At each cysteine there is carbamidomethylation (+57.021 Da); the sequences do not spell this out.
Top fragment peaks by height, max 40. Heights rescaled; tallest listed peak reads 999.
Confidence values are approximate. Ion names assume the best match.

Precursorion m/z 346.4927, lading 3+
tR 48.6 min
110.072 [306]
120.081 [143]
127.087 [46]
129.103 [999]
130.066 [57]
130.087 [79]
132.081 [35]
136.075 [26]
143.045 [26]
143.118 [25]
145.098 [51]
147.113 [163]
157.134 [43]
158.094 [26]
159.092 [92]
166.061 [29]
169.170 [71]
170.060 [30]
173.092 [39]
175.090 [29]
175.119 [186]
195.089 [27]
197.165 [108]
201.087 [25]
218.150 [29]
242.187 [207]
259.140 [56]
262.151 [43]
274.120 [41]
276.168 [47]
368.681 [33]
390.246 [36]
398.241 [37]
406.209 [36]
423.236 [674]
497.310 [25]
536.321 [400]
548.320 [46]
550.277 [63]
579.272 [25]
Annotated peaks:
m/z 175.119: y1+ +R
m/z 262.151: y2+ +S
m/z 390.246: y3+ +K
m/z 550.277: y4+ +C
m/z 368.681: y5++ +W
m/z 158.094: y1-NH3+
m/z 274.120: a2+
m/z 159.092: imm. W
Top hit: DWWCKSR 90%
Theoretical neutral mass: 1036.4549 Da
Precursor mass error: +1.3 ppm
Intensity explained: 12%
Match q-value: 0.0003

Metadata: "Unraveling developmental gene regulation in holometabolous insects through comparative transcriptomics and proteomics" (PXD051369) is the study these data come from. The origin of the sample is Bombyx mori. Experimental condition: material: whole animal; time: pupa, day 3 post-pupation; stage: pupa. Enzyme: trypsin. Precursors were fragmented using HCD; instrument: Orbitrap Exploris 480.